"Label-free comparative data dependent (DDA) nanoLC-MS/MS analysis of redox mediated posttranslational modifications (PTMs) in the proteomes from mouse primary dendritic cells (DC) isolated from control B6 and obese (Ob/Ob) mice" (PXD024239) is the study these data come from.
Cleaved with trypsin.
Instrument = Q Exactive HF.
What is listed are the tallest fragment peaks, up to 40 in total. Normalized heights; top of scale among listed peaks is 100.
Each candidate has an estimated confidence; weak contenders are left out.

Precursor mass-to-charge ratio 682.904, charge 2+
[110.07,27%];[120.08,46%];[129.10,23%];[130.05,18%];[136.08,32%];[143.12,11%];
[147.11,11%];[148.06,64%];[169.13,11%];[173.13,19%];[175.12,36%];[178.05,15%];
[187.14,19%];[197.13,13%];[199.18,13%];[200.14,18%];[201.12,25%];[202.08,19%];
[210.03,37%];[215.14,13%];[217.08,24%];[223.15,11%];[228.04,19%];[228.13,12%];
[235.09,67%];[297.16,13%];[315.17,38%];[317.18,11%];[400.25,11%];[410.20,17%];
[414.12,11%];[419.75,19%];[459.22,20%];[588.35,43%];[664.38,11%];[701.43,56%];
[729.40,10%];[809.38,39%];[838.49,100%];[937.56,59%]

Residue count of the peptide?
Length: 12 residues.

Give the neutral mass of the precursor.
1363.793 Da, found by subtracting 1.00728 from the m/z and multiplying the difference by 2.

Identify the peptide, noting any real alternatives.
1. ISNIVHISNLVR, near certain

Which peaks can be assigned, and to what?
110.07: Imm-H
173.13: a2
175.12: y1
200.14: internal-NI-CO
201.12: b2
202.08: internal-SN
228.13: internal-NI
297.16: b3-H2O
315.17: b3
419.75: y7++
588.35: y5
664.38: b6
701.43: y6
838.49: y7
937.56: y8

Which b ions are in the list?
b2, b3 and b6.

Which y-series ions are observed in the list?
y1, y5, y6, y7 and y8.